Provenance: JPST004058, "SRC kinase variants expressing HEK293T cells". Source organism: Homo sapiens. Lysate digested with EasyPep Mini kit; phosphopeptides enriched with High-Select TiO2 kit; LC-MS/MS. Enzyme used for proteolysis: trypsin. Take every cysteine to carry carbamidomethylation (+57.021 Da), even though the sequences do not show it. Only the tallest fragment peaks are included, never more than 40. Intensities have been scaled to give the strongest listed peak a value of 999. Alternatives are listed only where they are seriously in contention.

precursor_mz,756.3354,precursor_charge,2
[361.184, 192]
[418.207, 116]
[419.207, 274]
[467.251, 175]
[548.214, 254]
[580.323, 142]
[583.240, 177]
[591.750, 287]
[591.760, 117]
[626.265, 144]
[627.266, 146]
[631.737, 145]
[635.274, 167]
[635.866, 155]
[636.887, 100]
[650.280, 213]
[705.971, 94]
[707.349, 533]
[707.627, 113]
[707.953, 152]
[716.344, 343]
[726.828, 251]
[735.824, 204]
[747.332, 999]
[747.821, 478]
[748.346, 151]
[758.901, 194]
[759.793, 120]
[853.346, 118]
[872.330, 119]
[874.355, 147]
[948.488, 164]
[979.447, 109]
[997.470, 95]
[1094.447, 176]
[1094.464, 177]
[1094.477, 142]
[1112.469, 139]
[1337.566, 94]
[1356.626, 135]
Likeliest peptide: (+42.01)-SLSHLY(+79.97)RDGEGR
Confidence: 99%
Alternatives: nothing close
Calculated mass: 1510.6566 Da
Explained intensity: 44%
Protein's organism: Homo sapiens
Order not fixed by the main ion series: S1-L2, H4-R7, E10-G11
Peaks accounted for:
361.184 y3
418.207 y4
591.760 y9++
635.274 y10++
979.447 b7
1094.464 b8
1337.566 b11
583.240 y9-NH3++
626.265 y10-H2O++
707.349 parent-H3PO4++
747.332 parent-H2O++
747.821 parent-NH3++
650.280 HLY(+79.97)R internal